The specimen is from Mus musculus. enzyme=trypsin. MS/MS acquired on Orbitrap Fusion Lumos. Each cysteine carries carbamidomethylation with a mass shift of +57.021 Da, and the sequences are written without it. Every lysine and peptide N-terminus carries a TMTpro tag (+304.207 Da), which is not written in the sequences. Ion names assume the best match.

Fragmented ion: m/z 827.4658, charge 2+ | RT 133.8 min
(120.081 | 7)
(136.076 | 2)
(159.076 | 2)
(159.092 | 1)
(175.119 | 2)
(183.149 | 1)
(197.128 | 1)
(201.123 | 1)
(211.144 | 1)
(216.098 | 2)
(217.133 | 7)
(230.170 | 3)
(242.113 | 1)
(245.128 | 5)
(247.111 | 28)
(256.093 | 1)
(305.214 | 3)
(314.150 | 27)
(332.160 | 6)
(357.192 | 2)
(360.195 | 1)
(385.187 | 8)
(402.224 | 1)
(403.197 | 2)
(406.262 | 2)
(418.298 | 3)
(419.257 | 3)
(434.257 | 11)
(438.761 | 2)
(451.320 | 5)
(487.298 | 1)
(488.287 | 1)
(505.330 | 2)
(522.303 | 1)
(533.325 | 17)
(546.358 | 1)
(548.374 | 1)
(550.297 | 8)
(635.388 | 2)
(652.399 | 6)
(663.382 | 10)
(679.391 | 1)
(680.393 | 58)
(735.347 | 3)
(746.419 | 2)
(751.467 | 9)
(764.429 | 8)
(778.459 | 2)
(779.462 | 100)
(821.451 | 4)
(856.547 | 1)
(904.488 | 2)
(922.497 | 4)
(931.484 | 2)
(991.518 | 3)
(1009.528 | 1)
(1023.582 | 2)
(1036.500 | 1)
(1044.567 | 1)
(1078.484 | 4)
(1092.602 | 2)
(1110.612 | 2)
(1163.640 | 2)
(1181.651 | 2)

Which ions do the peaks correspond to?
247.11 = y2, 360.20 = y3, 434.26 = b1, 533.33 = b2, 680.39 = b3, 779.46 = b4, 1023.58 = b6, 1110.61 = b7, 1181.65 = b8, 1092.60 = b7-H2O, 1163.64 = b8-H2O, 406.26 = a1, 505.33 = a2, 652.40 = a3, 751.47 = a4, 159.08 = internal SA, 183.15 = internal LP-CO, 197.13 = internal VP, 211.14 = internal LP, 217.13 = internal PF-CO, 245.13 = internal PF, 314.15 = internal PFS-H2O, 332.16 = internal PFS, 403.20 = internal PFSA, 120.08 = immonium F, 305.21 = intact tag

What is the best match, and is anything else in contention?
1) EVFVPFSALLPM (0.99)